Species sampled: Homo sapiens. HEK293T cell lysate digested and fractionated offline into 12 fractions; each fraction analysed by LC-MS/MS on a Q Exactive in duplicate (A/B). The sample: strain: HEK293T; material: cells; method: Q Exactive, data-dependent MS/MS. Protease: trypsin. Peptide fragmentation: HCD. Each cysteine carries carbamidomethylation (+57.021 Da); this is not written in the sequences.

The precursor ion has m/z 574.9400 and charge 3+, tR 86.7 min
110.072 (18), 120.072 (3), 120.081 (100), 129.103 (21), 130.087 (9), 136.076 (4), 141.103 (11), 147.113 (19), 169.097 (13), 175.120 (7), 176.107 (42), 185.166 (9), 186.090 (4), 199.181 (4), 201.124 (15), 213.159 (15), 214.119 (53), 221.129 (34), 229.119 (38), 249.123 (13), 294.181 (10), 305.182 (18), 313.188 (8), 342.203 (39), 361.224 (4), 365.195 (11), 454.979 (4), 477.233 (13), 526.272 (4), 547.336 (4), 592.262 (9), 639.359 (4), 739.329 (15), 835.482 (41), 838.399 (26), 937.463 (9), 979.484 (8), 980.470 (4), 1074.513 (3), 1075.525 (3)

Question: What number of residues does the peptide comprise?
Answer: A total of 16 residues.

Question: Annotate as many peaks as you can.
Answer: 120.081 imm F, 221.129 a2, 838.399 y8, 129.103 y1-H2O, 147.113 y1, 110.072 imm H, 305.182 y3, 739.329 y7, 249.123 b2, 477.233 y5, 937.463 y9, 130.087 y1-NH3, 592.262 y6, 186.090 int. NA, 1075.525 y10 13C, 1074.513 y10

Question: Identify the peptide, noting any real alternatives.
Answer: FTTNANHVVFN[Deamidated]GDGTK - confident, 99%

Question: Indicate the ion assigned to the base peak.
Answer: m/z 120.081 is imm F: the immonium ion of phenylalanine.